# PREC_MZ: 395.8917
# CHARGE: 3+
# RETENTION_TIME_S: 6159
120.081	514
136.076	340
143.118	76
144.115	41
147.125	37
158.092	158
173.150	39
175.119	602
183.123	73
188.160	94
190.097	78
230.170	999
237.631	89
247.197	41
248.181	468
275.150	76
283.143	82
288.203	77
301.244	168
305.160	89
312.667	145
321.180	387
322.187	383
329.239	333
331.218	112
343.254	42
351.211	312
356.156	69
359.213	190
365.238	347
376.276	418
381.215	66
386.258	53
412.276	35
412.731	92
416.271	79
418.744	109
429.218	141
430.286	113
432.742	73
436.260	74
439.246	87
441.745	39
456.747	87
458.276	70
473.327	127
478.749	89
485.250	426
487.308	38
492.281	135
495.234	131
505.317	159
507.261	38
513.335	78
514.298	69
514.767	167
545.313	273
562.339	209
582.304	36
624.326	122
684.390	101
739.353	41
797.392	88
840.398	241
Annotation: {"175.119": "y1 +R", "322.187": "y2 +F", "485.250": "y3 +Y", "321.180": "y4 2+ +R", "429.218": "y6 2+ +TD", "329.239": "b1 +[TMT6plex]-V", "430.286": "b2 +T", "545.313": "b3 +D", "351.211": "b4 2+ +R", "432.742": "b5 2+ +Y", "158.092": "y1-NH3", "305.160": "y2-NH3", "624.326": "y4-NH3", "312.667": "y4-NH3 2+", "739.353": "y5-NH3", "840.398": "y6-NH3", "412.276": "b2-H2O", "684.390": "b4-NH3", "301.244": "a1", "120.081": "Imm-F", "136.076": "Imm-Y", "230.170": "intact tag"}
ID: [TMT6plex]-VTDRYFR
Assignment confidence: 0.99
Molecular formula: C51[13C]4H85N14[15N]O14
Matched intensity: 57%
Bond coverage: 6 of 6
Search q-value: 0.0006
Protein's organism: Homo sapiens
Precursor neutral mass: 1184.653 Da

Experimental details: Species: Homo sapiens. Digestion enzyme: trypsin. Data were collected with HCD fragmentation on Q Exactive.